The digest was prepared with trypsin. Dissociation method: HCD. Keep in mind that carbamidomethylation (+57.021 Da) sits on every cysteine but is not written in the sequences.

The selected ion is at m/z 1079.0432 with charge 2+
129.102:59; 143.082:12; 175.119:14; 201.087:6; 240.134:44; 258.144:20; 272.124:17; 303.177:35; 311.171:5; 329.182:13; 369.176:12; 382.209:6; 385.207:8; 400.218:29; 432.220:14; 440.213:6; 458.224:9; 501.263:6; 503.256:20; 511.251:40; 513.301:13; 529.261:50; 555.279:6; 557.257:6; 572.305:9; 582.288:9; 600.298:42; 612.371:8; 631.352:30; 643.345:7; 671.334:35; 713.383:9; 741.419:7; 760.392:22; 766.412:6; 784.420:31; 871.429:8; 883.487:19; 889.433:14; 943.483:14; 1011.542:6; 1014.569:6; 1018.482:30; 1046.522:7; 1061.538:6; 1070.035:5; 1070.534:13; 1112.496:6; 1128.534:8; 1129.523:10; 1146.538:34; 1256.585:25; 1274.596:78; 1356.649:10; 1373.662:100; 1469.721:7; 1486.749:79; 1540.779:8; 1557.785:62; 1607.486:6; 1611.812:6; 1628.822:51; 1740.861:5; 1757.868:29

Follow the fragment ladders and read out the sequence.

Precursor neutral mass is 2156.072 Da (m/z 1079.0432, charge state 2+).

Take water plus a proton (19.018) as the start and read the y series from the C-terminus:
y1 175.119: +156.101 = R
y2 303.177: +128.058 = Q
y3 432.220: +129.043 = E
y4 503.256: +71.036 = A
y5 631.352: +128.096 = K
y6 760.392: +129.040 = E
y7 889.433: +129.041 = E
y8 1018.482: +129.049 = E
y9 1146.538: +128.056 = Q
y10 1274.596: +128.058 = Q
y11 1373.662: +99.066 = V
y12 1486.749: +113.087 = L/I
y13 1557.785: +71.036 = A
y14 1628.822: +71.037 = A
y15 1757.868: +129.046 = E
From the last y ion to the whole peptide (MH+): 399.21 = an unassigned stretch

Stepping through the b ions from the N-terminus, beginning from a proton (1.007):
b2 143.082: +142.075 = a gap consistent with A + A
b3 272.124: +129.042 = E
b4 400.218: +128.094 = K
b5 529.261: +129.043 = E
b6 600.298: +71.037 = A
b7 671.334: +71.036 = A
b8 784.420: +113.086 = L/I
b9 883.487: +99.067 = V
b10 1011.542: +128.055 = Q

What the steps support is <gap 142.075>EKEAALVQQEEEKAEQR; they leave the rest open. Mass does not tell L from I, so L stands for either.

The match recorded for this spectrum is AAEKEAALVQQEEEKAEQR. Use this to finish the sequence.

142.075 Da is AA, whose residues add up to 142.074.
Calculated mass 2156.071 Da; observed 2156.072 Da.

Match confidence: almost certain
Peak annotations: 175.119 (y1+), 303.177 (y2+), 432.220 (y3+), 503.256 (y4+), 631.352 (y5+), 760.392 (y6+), 889.433 (y7+), 1018.482 (y8+), 1146.538 (y9+), 1274.596 (y10+), 1373.662 (y11+), 1486.749 (y12+), 1557.785 (y13+), 1628.822 (y14+), 1757.868 (y15+), 943.483 (y16++), 143.082 (b2+), 272.124 (b3+), 400.218 (b4+), 529.261 (b5+), 600.298 (b6+), 671.334 (b7+), 784.420 (b8+), 883.487 (b9+), 1011.542 (b10+), 871.429 (y7-H2O+), 1128.534 (y9-H2O+), 1256.585 (y10-H2O+), 1356.649 (y11-NH3+), 1469.721 (y12-NH3+), 382.209 (b4-H2O+), 511.251 (b5-H2O+), 582.288 (b6-H2O+), 766.412 (b8-H2O+), 501.263 (a5+), 572.305 (a6+), 643.345 (a7+), 1070.035 (precursor-H2O++), 1070.534 (precursor-NH3++), 201.087 (internal-AE), 240.134 (internal-EK-H2O), 258.144 (internal-EK), 311.171 (internal-AEK-H2O), 329.182 (internal-AEK), 385.207 (internal-EAAL), 458.224 (internal-AEKE)